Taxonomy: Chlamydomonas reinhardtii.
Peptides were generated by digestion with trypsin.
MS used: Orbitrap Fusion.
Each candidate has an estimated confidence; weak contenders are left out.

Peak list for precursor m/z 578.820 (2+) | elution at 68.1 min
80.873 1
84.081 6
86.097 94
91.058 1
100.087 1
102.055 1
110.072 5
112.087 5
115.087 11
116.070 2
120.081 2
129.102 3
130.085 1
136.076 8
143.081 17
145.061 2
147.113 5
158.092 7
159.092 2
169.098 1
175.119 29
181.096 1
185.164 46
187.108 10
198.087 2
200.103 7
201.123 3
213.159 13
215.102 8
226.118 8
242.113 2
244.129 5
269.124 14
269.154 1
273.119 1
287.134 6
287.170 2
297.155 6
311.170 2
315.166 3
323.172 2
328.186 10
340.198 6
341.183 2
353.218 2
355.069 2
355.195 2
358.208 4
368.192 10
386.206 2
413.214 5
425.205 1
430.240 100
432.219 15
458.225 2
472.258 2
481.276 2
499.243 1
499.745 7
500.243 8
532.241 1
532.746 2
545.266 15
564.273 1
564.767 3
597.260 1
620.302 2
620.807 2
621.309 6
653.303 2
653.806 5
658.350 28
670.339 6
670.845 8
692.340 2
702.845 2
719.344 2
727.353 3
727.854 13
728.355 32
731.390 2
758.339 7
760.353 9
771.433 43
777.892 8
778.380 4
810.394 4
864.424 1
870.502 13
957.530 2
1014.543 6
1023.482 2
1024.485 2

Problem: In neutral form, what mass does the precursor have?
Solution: 1155.625 Da, which is the difference m/z − 1.00728 multiplied by 2.

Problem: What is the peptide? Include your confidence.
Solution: AAGSVLLDPASR (confidence 99%)

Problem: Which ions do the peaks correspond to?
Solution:
y1 175.119
y4 430.240
y5 545.266
y6 658.350
y7 771.433
y8 870.502
y9 957.530
b2 143.081
b3 200.103
b4 287.134
b5 386.206
y1-NH3 158.092
y4-NH3 413.214
b4-H2O 269.124
b5-H2O 368.192
b6-H2O 481.276
a2 115.087
a5 358.208
int(GS) 145.061
int(PA) 169.098
int(VL-CO) 185.164
int(SV) 187.108
int(VL) 213.159
int(GSV-H2O) 226.118
int(GSV) 244.129
int(AGSV) 315.166
imm L/I 86.097
imm R-NH3 112.087

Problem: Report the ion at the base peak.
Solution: The peak at m/z 430.240 belongs to y4, i.e. the last 4 residues (PASR), charge 1+.

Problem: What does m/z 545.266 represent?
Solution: m/z 545.266 = y5; the last 5 residues (DPASR), charge 1+.

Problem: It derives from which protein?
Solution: Amidase domain-containing protein (CHLRE_11g467630v5, A0A2K3D7H8), residues 299 to 310.

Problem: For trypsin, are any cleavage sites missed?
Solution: No.